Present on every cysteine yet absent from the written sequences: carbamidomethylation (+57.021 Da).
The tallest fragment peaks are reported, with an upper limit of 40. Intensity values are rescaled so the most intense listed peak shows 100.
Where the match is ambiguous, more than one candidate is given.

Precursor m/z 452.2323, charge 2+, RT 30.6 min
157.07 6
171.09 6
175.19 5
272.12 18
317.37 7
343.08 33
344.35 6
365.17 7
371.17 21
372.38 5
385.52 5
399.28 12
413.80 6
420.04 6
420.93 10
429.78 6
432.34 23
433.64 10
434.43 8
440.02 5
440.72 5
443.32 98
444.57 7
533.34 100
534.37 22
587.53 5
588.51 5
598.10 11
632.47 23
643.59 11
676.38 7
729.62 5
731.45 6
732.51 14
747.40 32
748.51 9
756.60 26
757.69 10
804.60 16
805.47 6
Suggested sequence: VGDVTDAAR
Assignment confidence: 99%
PTMs: none; Molecular formula: C36H62N12O15; Matched intensity: 63%; Bonds covered: 7 of 8; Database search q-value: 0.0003; Neutral mass: 902.450 Da; Order not fixed by the main ion series: none
Peaks accounted for: 157.07 is b2, 175.19 is y1, 272.12 is b3, 317.37 is y3, 371.17 is b4, 432.34 is y4, 443.32 is precursor-H2O++, 533.34 is y5, 534.37 is y5 M+1, 587.53 is b6, 632.47 is y6, 747.40 is y7, 748.51 is y7 M+1, 804.60 is y8, 805.47 is y8 M+1

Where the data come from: The sample was digested using trypsin. Fragmentation by CID; spectra measured on LTQ Orbitrap. MS2 resolution: low (0.5 m/z tolerance).